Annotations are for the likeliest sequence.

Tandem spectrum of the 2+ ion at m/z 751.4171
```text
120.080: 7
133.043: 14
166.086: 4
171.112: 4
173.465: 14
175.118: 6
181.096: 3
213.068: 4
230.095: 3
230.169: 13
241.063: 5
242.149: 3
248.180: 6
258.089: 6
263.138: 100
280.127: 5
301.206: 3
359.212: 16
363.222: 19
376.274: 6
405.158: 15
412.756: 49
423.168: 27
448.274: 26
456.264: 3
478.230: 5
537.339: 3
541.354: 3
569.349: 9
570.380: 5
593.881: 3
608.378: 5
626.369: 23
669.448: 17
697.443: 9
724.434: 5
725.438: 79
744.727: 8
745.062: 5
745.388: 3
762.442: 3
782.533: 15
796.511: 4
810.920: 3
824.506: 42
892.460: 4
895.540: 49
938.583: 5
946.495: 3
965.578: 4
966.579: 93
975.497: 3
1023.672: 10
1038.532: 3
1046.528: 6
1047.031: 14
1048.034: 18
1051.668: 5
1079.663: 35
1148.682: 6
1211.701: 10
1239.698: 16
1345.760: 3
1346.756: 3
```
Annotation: {"120.080": "immonium F", "133.043": "immonium C(cam)", "166.086": "y1", "171.112": "int. LG", "230.095": "int. C(cam)P-CO", "230.169": "intact tag", "242.149": "int. VAA", "258.089": "int. C(cam)P", "263.138": "y2", "359.212": "b1", "405.158": "y3-H2O", "423.168": "y3", "456.264": "b2", "537.339": "int. PLGVVA", "541.354": "a3", "569.349": "b3", "626.369": "b4", "697.443": "a5", "725.438": "b5", "796.511": "a6", "824.506": "b6", "895.540": "b7", "938.583": "a8", "966.579": "b8", "1051.668": "a9", "1079.663": "b9", "1211.701": "a10", "1239.698": "b10"}
Rank 1: (tmt)-EPLGVVAAIC(cam)PF
Match confidence: 0.99
Mods: a TMT 6/10/11-plex tag on the N-terminus and carbamidomethylation on C10
Monoisotopic mass: 1500.8213 Da
Matched intensity: 67%
Bonds covered: 11 of 11
Source protein: methylmalonate-semialdehyde dehydrogenase (CoA acylating) (CTHT_0053600, G0SBH5)
Location: 227-238
Neutral mass: 1500.820 Da
Peptide ends: one end was not made by the enzyme

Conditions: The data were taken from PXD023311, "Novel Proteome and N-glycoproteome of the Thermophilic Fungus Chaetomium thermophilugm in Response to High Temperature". This sample is of Thermochaetoides thermophila origin. Sample conditions: strain: CGMCC 3.17990; material: mycelium; medium: CCM medium; time: 3 days growth; temperature: 30, 50 and 55 °C mixed in one TMT set; fraction: 12. Proteolysis was carried out with trypsin. The peptide ions were fragmented by HCD; the mass spectrometer was Q Exactive Plus.